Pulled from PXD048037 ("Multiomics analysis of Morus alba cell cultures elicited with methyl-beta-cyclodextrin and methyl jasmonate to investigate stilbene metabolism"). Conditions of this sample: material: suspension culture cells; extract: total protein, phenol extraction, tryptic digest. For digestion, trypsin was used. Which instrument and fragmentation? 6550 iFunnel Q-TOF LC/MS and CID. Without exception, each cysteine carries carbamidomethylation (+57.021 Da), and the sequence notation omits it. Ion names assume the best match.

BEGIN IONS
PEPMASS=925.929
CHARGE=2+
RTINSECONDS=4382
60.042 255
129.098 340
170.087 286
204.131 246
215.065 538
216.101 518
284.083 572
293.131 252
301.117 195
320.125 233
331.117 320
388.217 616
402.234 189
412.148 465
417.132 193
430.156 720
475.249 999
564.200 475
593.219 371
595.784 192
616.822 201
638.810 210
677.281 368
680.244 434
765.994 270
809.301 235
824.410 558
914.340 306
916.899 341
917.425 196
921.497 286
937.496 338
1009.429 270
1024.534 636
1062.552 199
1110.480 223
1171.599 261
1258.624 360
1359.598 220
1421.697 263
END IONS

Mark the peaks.
475.249 y5, 430.156 b4, 1024.534 y10, 388.217 y4, 284.083 b3-H2O, 824.410 y8, 215.065 b2, 412.148 b4-H2O, 680.244 b6, 593.219 b5, 1258.624 y12, 937.496 y9, 914.340 b8, 1009.429 b9-H2O, 1421.697 y13, 1171.599 y11, 204.131 y2, 809.301 b7-H2O, 1110.480 b10-H2O, 917.425 parent-NH3^2+

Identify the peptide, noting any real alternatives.
#1 [Acetyl]-GDSQYSFSLTTFSPSGK, probability 0.99